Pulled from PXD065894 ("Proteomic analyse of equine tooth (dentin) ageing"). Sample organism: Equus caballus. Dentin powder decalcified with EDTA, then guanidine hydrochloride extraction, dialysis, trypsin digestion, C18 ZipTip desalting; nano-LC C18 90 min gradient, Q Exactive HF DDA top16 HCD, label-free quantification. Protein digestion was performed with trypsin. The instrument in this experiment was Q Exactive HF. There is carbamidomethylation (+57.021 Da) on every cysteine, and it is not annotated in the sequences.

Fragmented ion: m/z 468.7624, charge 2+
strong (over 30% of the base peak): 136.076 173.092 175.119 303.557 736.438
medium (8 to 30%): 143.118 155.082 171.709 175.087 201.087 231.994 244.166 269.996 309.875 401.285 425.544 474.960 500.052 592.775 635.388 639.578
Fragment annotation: 175.119 y1 +R, 401.285 y3 +LL, 635.388 y5 +SF, 736.438 y6 +T, 201.087 b2 +AE, 173.092 a2
Leading candidate: AETSFLLR (0.98)
Mods: none
Chemical formula: C42H69N11O13
Monoisotopic mass: 935.5076 Da
Error: +2.8 ppm
Intensity explained: 38%
Cleavages seen: 4 of 7
From protein: Transmembrane protein 132C (TMEM132C, A0A9L0TS25)
Location: 62-69
Measured neutral mass: 935.510 Da
Residues the ladder does not order: A1-E2, S4-F5